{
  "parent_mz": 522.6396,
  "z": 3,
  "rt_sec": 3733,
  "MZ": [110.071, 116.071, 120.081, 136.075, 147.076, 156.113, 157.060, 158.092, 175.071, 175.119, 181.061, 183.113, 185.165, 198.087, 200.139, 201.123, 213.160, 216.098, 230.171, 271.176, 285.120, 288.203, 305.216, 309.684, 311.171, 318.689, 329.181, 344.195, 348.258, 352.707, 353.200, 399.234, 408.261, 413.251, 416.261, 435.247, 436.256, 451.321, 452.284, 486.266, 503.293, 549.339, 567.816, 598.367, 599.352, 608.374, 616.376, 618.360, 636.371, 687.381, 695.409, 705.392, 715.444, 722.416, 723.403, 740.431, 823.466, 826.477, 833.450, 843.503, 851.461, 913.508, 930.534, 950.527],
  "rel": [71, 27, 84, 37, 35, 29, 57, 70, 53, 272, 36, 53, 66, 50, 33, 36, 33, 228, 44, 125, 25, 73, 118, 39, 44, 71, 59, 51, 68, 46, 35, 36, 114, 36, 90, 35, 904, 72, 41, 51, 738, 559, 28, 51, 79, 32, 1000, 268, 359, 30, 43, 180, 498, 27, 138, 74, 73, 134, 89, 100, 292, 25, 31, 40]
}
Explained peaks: y1 +R at 175.119, y2 +L at 288.203, y3 +Q at 416.261, y4 +S at 503.293, y5 +I at 616.376, y6 +V at 715.444, y7 +Q at 843.503, y8 +S at 930.534, b1 +[+304.2071]-M at 436.256, b2 +I at 549.339, b3 +S at 636.371, b4 +S at 723.403, b5 +Q at 851.461, b6 +V at 950.527, y1-NH3 at 158.092, y2-NH3 at 271.176, y3-NH3 at 399.234, y4-NH3 at 486.266, y5-H2O at 598.367, y5-NH3 at 599.352, y7-NH3 at 826.477, y7-H2O²⁺ at 413.251, y8-NH3 at 913.508, b3-H2O at 618.360, b4-H2O at 705.392, b5-H2O at 833.450, a1 at 408.261, a3 at 608.374, a4 at 695.409, a5 at 823.466, int SS-CO at 147.076, int SS-H2O at 157.060, int SS at 175.071, int IS-H2O at 183.113, int VI-CO at 185.165, int SQ-H2O at 198.087, int IS at 201.123, int VI at 213.160, int SQ at 216.098, int ISQ-H2O at 311.171, int ISQ at 329.181, cleaved tag at 305.216
Best hit: [+304.2071]-MISSQVISQLR
Confidence in the match: confident
Mods: a TMTpro tag on the N-terminus | Molecular formula: C61[13C]7H121N17[15N]2O20S | Calculated monoisotopic mass: 1564.8932 Da | Cleavages seen: 10 of 10 | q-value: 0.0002 | Protein: Cytoplasmic dynein 2 heavy chain 1 (DYNC2H1, Q8NCM8) | Position in protein: 4009-4019 | Species: Homo sapiens | Observed mass: 1564.897 Da | Residues whose order the peaks leave open: none

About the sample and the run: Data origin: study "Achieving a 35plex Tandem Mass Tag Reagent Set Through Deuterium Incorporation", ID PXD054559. Sample from Homo sapiens. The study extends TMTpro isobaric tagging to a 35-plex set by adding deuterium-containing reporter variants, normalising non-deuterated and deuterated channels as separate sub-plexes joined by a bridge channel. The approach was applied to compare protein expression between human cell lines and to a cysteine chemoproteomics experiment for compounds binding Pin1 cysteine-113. Conditions of this sample: material: cells. The peptides result from digestion with trypsin. For these spectra the fragmentation method was HCD.